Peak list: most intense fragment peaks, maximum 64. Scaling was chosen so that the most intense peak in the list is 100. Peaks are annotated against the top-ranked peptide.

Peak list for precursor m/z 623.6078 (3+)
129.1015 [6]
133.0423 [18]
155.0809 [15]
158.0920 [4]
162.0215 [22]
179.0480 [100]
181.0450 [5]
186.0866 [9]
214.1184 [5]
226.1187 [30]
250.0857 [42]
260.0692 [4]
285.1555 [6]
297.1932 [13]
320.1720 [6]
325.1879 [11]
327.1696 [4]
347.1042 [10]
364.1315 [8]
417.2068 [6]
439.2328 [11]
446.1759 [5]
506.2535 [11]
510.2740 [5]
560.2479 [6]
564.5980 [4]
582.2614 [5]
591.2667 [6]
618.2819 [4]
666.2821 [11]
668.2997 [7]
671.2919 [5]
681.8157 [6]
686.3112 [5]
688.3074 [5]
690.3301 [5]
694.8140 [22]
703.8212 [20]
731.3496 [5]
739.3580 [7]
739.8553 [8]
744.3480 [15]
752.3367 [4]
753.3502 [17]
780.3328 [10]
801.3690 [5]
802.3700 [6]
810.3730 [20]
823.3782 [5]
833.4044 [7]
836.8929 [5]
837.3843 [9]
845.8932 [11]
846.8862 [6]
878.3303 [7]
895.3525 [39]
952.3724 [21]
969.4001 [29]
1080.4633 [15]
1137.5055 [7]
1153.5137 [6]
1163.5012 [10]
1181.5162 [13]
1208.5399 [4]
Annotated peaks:
- 133.04: Imm-C(cam)
- 155.08: internal PG
- 158.09: internal NA-CO
- 179.05: y1
- 186.09: internal NA
- 214.12: internal VN
- 226.12: internal PGA
- 250.09: y2
- 285.16: internal AVN
- 320.17: b2
- 325.19: internal PGAV
- 347.10: y3-NH3
- 364.13: y3
- 439.23: internal PGAVN
- 446.18: y4-NH3
- 506.25: b3
- 582.26: b9-H2O 2+
- 666.28: b4
- 668.30: b11 2+
- 688.31: y7
- 694.81: b12-H2O 2+
- 703.82: b12 2+
- 744.35: b13-H2O 2+
- 753.35: b13 2+
- 780.33: b5
- 801.37: b14-H2O 2+
- 810.37: b14 2+
- 836.89: b15-H2O 2+
- 837.38: b15-NH3 2+
- 845.89: b15 2+
- 878.33: b6-NH3
- 895.35: b6
- 952.37: b7
- 1080.46: b8
- 1153.51: a9
- 1163.50: b9-H2O
- 1181.52: b9
Rank 1: RYWC[+57.0215]NDGKTPGAVNAC[+57.0215] (very high)
Molecular formula: C78H117N25O25S2
Theoretical neutral mass: 1867.8094 Da
Error: -4.2 ppm
Explained intensity: 74%
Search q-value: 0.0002
Protein match: Lysozyme C (LYZ, P61626)
Position in protein: 80-95
Species: Homo sapiens
Observed mass: 1867.802 Da

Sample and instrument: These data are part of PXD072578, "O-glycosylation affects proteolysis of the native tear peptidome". Source species: Homo sapiens. The sample: material: tear fluid; extract: endogenous peptides (10 kDa filtrate). Protease treatment was omitted before the peptides were measured. Instrument: Orbitrap Eclipse, HCD.